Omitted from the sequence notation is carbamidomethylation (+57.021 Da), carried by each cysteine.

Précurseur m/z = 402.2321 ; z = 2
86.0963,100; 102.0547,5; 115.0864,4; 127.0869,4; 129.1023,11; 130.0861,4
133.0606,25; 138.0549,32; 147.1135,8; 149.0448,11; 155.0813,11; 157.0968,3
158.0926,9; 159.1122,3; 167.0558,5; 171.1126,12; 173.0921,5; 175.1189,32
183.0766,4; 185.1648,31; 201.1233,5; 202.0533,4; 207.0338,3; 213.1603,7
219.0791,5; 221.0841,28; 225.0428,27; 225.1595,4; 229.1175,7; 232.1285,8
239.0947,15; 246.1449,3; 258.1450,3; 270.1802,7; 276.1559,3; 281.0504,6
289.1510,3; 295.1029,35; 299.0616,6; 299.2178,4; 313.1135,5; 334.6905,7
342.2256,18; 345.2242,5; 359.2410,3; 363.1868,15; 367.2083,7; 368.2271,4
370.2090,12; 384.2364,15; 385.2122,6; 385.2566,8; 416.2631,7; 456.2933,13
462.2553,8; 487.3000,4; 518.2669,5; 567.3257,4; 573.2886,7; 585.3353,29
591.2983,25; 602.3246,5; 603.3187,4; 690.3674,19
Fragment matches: y1 147.1135; y2 276.1559; y3 363.1868; y4 462.2553; y5 591.2983; y6 690.3674; b2 213.1603; y1-H2O 129.1023; y1-NH3 130.0861; y2-H2O 258.1450; y5-H2O 573.2886; a2 185.1648; imm(L/I) 86.0963; imm(E) 102.0547
Proposed peptides: {"IVEVSEK": "90%"}
PTMs: none
Error: +7.5 ppm
Bonds covered: 6 of 6
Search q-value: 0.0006
Likely interfering peptide: EADAALGR (2+, m/z 401.71): y1 175.1189; y3 345.2242; y4 416.2631; y5 487.3000; y6 602.3246

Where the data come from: For digestion, trypsin was used. Which instrument and fragmentation? Orbitrap Exploris 240 and HCD.